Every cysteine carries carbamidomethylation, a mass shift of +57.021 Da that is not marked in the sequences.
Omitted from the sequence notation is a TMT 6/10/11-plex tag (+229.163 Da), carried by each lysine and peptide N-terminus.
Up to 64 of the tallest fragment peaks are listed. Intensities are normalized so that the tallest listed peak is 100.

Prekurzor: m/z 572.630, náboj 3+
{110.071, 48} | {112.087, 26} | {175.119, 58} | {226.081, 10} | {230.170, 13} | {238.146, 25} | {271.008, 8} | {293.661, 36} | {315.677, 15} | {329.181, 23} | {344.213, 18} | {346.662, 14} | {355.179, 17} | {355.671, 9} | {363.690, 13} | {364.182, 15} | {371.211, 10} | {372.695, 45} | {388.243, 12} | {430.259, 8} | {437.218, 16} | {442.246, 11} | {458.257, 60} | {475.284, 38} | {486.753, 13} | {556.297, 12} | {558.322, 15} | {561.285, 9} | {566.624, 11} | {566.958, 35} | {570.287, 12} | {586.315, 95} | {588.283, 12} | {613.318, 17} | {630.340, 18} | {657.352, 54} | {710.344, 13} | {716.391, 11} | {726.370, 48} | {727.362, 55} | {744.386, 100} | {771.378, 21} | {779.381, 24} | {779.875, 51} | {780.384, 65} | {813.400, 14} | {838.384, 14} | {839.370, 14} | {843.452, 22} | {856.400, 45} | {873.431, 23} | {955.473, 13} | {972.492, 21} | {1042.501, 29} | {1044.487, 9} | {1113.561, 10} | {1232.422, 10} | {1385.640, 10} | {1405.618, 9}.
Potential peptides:
  GGNQASVENGNAGRR: very high, 99%
Modifications: only the fixed ones; Monoisotopic mass: 1714.8662 Da; Share of listed intensity explained: 65%; Cleavages seen: 10 of 14; Protein match: Extracellular superoxide dismutase [Cu-Zn] (SOD3, P08294); Species: Homo sapiens; Measured neutral mass: 1714.868 Da
Explained peaks:
112.087  immonium R-17
175.119  y1
230.170  cleaved tag
315.677  y6^2+
344.213  b2
364.182  y7-17^2+
371.211  y3-17
372.695  y7^2+
388.243  y3
430.259  a3
437.218  y8^2+
442.246  y4-17
458.257  b3
486.753  y9^2+
556.297  y5-17
558.322  a4
566.624  precursor-18^3+
566.958  precursor-17^3+
586.315  b4
613.318  y6-17
630.340  y6
657.352  b5
716.391  a6
726.370  b6-18
727.362  b6-17
744.386  b6
771.378  b14^2+
843.452  b7
856.400  y8-17
873.431  y8
955.473  b8-17
972.492  b8
1042.501  y10-17

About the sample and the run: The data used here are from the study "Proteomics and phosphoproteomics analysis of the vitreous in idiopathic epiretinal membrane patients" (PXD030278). Organism of origin: Homo sapiens. Sample details: material: vitreous humor. Cleavage enzyme: trypsin. Note that the data were acquired on Orbitrap Exploris 480 with HCD fragmentation.